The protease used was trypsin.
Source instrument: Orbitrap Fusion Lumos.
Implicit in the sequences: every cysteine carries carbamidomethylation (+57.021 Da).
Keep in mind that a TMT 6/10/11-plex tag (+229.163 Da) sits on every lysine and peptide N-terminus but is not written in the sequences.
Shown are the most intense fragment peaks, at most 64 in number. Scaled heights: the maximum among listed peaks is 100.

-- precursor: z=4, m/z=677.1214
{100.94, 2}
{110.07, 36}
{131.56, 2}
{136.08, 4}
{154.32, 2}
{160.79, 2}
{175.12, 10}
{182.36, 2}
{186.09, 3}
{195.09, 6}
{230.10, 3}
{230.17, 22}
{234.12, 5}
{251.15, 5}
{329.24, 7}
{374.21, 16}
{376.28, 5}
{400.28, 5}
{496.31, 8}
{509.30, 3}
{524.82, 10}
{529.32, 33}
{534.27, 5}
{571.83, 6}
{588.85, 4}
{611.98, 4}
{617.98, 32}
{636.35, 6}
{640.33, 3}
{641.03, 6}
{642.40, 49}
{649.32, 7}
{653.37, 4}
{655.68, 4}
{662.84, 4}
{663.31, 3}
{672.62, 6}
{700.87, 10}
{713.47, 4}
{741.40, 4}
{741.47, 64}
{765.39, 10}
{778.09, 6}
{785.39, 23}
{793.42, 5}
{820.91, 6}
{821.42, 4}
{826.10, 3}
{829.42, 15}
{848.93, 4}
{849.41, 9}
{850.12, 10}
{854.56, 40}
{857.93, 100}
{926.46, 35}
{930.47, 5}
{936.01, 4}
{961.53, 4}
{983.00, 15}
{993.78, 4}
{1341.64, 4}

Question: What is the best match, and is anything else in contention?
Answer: VAELVLHGQEEEKPAQDQAR, almost certain, 99%

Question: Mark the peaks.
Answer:
y13^2	857.93
b5	741.47
b4	642.40
b6	854.56
immonium H	110.07
y14^2	926.46
b3	529.32
y14^3	617.98
y7	785.39
intact tag	230.17
y3	374.21
y12^2	829.42
y15^2	983.00
y11^2	765.39
y1	175.12
y10^2	700.87
b8^2	524.82
y13-17^2	849.41
b7^2	496.31
b1	329.24
y9^2	636.35
y8^2	571.83
p-18^4	672.62
HG internal	195.09
y12-17^2	820.91
b13^3	641.03
b17^3	778.09
b2	400.28
LH internal	251.15
y13-18^2	848.93
y15^3	655.68
a5	713.47
b10^2	653.37
b9^2	588.85
GQ internal	186.09

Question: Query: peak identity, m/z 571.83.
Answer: At m/z 571.83: y8^2, corresponding to the last 8 residues (KPAQDQAR), charge 2+.